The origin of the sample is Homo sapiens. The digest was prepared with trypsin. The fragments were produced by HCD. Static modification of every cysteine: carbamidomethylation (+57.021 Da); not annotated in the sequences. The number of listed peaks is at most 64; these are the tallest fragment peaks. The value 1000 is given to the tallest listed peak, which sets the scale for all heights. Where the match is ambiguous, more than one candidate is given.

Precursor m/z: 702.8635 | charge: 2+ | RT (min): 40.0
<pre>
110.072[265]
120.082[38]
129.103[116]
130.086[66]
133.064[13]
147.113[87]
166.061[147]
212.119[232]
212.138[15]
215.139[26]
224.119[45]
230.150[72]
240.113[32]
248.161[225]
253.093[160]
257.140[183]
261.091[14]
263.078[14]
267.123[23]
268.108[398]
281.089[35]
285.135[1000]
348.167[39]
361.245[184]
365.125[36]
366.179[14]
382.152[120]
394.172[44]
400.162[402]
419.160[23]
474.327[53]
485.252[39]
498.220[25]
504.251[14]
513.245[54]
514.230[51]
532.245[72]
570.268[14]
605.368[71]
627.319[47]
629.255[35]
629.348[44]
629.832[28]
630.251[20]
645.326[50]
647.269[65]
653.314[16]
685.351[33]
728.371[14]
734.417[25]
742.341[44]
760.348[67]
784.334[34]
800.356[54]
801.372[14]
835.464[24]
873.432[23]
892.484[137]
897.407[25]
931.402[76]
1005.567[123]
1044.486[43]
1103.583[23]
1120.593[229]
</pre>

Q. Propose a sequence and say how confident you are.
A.
* FHDIGTEMIITK	confident

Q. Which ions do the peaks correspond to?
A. b2 at 285.135, b3 at 400.162, imm. H at 110.072, y10 at 1120.593, y2 at 248.161, y3 at 361.245, a2 at 257.140, HD internal at 253.093, y8 at 892.484, y9 at 1005.567, b3-H2O at 382.152, y1-H2O at 129.103, y1 at 147.113, b8 at 931.402, y2-H2O at 230.150, y5 at 605.368, y1-NH3 at 130.086, b4 at 513.245, b7 at 800.356, y4 at 474.327, b9 at 1044.486, a4 at 485.252, imm. F at 120.082, IT internal at 215.139, y6 at 734.417, y7 at 835.464, b2-H2O at 267.123, GTEM internal at 419.160, b5 at 570.268, EM internal at 261.091, HDI internal at 366.179

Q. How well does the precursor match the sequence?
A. The calculated value is m/z 702.8632, and the resulting error is +0.4 ppm.

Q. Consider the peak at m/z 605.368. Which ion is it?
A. m/z 605.368 is assigned as y5, that is, the last 5 residues (MIITK), charge 1+.

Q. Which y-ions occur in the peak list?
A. y1, y2, y3, y4, y5, y6, y7, y8, y9 and y10.

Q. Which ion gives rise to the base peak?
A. At m/z 285.135 the ion is b2, which denotes the first 2 residues (FH), charge 1+.